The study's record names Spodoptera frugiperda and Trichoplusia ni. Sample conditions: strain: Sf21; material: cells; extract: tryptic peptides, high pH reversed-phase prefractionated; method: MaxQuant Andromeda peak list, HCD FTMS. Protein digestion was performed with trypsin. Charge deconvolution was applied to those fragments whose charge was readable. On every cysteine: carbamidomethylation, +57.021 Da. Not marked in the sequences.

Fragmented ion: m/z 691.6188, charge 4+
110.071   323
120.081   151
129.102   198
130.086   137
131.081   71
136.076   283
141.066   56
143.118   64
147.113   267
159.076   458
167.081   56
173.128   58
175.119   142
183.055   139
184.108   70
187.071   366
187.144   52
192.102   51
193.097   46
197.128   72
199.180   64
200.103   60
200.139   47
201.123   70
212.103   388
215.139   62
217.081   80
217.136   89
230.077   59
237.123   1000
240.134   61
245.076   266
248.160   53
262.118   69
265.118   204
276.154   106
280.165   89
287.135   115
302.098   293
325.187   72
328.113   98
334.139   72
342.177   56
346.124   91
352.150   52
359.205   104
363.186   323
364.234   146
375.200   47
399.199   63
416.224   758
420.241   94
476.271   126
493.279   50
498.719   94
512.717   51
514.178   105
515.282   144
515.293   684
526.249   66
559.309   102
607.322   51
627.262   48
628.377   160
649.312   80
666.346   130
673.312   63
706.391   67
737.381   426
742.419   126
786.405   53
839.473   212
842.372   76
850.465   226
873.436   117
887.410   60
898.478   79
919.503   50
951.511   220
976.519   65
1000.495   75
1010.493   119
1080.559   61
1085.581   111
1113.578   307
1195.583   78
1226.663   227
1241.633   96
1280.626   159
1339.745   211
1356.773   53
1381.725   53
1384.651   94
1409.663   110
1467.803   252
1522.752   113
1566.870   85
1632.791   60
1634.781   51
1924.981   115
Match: ILHENVNVGHLLQVGGDEPNIVGPSR
Chance of being right: 0.99
Modified residues: none
Mass error: -0.1 ppm
Explained intensity: 35%
Bonds covered: 19 of 25
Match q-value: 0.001
Species: Spodoptera frugiperda
Peak assignments:
- 416.22: y4
- 515.29: y5
- 110.07: imm. H
- 1113.58: b10
- 302.10: internal GDE
- 1467.80: b13
- 1226.66: b11
- 839.47: y8
- 1339.75: b12
- 628.38: y6
- 364.23: b3
- 175.12: y1
- 742.42: y7
- 1924.98: b18
- 1085.58: a10
- 359.21: y3
- 420.24: y8++
- 1566.87: b14
- 898.48: b17++
- 325.19: internal PNI
- 706.39: b6
- 976.52: b9
- 199.18: a2
- 399.20: y4-NH3
- 200.10: y4-NH3++
- 230.08: internal GGD
- 342.18: y3-NH3
- 607.32: b5
- 919.50: b8
- 493.28: b4